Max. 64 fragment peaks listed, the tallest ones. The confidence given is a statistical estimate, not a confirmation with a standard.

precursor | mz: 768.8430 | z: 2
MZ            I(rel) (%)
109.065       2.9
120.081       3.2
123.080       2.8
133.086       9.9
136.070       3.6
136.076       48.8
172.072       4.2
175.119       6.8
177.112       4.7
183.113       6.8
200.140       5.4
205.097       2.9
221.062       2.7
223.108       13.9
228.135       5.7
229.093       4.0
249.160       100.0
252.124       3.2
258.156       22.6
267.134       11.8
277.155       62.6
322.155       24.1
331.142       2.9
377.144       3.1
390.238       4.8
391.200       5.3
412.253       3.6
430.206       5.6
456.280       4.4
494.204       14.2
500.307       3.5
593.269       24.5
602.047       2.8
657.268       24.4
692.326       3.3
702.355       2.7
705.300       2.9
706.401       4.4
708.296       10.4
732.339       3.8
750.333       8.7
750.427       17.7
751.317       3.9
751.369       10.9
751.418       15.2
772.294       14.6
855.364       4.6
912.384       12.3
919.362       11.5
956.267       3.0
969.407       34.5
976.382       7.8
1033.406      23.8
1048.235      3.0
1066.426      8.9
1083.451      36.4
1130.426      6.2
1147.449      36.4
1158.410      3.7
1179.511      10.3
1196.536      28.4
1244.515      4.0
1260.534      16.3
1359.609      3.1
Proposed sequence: IYLNGGFDYGDM(+15.99)R
Probability: 0.99
Chemical formula: C68H97N17O22S; Theoretical neutral mass: 1535.6715 Da; Explained intensity: 77%; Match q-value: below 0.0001; Neutral mass: 1535.671 Da; Order not fixed by the main ion series: I1-Y2, G10-D11
Marked peaks: 120.081 -> imm F; 136.076 -> imm Y; 172.072 -> internal NG; 175.119 -> y1; 200.140 -> internal LN-CO; 205.097 -> internal GF; 228.135 -> internal LN; 229.093 -> internal NGG; 249.160 -> a2; 258.156 -> y2-CH4SO; 277.155 -> b2; 322.155 -> y2; 377.144 -> internal GGFD; 390.238 -> b3; 391.200 -> internal YLN; 430.206 -> y4-CH4SO; 494.204 -> y4; 593.269 -> y5-CH4SO; 657.268 -> y5; 708.296 -> y6-CH4SO; 772.294 -> y6; 855.364 -> y7-CH4SO; 912.384 -> y8-CH4SO; 919.362 -> y7; 969.407 -> y9-CH4SO; 976.382 -> y8; 1033.406 -> y9; 1083.451 -> y10-CH4SO; 1130.426 -> y10-NH3; 1147.449 -> y10; 1196.536 -> y11-CH4SO; 1260.534 -> y11

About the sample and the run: The sample comes from Prevotella intermedia ATCC 25611 = DSM 20706. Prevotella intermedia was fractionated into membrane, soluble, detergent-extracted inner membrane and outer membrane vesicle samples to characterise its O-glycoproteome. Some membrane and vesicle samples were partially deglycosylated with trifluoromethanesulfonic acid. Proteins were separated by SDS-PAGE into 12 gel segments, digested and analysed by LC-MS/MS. Experimental condition: strain: ATCC 25611. Proteolysis was carried out with trypsin. MS/MS acquired on Orbitrap Fusion Lumos.